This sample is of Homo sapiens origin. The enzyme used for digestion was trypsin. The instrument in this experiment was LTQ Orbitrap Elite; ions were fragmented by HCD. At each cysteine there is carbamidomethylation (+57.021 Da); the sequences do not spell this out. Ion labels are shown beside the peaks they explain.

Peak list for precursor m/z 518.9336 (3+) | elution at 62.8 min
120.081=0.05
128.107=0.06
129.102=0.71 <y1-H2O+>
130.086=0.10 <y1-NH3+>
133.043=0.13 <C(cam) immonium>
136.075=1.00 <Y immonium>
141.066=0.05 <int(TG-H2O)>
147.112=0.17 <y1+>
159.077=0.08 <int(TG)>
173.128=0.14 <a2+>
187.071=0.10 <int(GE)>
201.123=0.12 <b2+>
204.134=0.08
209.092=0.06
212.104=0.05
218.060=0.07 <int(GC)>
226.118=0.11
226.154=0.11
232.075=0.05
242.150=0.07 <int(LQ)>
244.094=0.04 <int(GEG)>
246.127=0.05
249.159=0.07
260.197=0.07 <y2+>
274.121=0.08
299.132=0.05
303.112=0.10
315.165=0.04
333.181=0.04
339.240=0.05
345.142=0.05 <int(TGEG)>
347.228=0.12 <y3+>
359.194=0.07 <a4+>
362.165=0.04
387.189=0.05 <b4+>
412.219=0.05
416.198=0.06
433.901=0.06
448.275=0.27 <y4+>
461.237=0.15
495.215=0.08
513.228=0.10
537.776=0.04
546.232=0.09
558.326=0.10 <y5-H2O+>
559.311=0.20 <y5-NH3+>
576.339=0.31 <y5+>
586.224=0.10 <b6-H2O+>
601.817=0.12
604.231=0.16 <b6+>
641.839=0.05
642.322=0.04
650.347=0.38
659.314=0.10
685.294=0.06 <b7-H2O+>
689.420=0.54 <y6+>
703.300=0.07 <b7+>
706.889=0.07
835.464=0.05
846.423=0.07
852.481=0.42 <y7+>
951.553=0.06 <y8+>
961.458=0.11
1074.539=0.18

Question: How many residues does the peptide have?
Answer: Peptide length = 14 residues.

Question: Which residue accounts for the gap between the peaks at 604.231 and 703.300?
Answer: A difference of 99.069 is observed; it matches valine (V), residue mass 99.068.

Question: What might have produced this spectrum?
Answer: VTGEGCVYLQTSLK, probability 99%

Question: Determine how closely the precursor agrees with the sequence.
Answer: The m/z should be 518.9326 in theory, so the error is +1.9 ppm.

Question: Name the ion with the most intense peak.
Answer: m/z 136.075 is assigned as Y immonium, that is, the immonium ion of tyrosine.